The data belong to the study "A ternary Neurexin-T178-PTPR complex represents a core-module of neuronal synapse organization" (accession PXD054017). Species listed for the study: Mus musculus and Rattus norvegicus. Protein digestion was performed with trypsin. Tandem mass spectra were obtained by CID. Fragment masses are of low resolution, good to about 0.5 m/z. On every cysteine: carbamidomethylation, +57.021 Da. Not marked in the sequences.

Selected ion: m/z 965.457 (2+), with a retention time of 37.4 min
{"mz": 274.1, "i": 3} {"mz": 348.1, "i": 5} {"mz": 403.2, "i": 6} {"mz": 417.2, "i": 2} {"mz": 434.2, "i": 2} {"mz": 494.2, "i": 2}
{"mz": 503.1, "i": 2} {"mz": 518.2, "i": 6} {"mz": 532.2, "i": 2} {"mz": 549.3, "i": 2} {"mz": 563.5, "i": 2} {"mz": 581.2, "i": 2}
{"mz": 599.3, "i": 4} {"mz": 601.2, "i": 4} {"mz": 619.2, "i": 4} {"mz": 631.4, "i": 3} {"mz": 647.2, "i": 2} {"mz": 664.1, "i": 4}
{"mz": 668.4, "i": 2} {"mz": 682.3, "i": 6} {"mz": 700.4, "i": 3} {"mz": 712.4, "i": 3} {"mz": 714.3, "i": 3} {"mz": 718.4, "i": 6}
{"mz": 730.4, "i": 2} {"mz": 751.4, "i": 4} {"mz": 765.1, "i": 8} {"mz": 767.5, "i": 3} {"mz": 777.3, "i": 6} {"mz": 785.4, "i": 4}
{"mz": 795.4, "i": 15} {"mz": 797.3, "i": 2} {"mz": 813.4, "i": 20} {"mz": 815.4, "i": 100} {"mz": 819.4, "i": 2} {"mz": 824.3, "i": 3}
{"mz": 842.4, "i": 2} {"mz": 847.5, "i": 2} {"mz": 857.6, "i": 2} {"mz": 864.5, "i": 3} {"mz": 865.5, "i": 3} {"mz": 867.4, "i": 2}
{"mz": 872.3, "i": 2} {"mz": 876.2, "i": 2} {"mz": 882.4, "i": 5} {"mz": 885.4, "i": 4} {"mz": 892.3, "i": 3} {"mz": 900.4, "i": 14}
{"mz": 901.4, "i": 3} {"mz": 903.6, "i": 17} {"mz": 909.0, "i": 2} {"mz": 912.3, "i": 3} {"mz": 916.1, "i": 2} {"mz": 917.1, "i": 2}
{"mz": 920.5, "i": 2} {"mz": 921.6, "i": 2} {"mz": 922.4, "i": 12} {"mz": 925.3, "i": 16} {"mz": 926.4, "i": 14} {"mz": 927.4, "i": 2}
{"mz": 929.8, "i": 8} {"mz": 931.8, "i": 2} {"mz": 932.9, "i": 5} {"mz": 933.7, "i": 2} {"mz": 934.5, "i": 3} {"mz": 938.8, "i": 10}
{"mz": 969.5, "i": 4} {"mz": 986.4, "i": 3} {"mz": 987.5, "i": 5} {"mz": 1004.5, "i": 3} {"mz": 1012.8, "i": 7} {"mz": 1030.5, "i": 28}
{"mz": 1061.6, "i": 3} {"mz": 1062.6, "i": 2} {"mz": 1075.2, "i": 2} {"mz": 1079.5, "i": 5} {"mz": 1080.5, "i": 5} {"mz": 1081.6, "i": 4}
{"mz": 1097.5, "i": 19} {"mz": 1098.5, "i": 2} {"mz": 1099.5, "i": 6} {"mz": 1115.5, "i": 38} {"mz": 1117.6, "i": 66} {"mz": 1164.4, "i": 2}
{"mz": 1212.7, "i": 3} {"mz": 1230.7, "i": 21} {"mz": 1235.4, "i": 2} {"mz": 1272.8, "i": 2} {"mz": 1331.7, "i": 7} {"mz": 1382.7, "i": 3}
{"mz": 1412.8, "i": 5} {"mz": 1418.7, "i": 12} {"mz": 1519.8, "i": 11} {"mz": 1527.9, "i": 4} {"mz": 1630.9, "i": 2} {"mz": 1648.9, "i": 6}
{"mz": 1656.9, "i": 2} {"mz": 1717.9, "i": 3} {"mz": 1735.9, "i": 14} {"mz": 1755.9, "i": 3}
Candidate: GHSETSTLSSQPSIDEVR (99%)
Chemical formula: C78H128N24O33 | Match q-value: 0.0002 | Observed mass: 1928.899 Da
Ion assignments: 274.1 (y2); 403.2 (y3); 494.2 (b5-H2O); 518.2 (y4); 581.2 (b6-H2O); 599.3 (b6); 631.4 (y5); 682.3 (b7-H2O); 718.4 (y6); 785.4 (a8); 795.4 (b8-H2O); 813.4 (b8); 815.4 (y7); 882.4 (b9-H2O); 900.4 (b9); 901.4 (b9+i); 969.5 (b10-H2O); 987.5 (b10); 1030.5 (y9); 1097.5 (b11-H2O); 1099.5 (y10-H2O); 1115.5 (b11); 1117.6 (y10); 1230.7 (y11); 1331.7 (y12); 1412.8 (b14); 1418.7 (y13); 1519.8 (y14); 1648.9 (y15); 1717.9 (y16-H2O); 1735.9 (y16); 1755.9 (b17)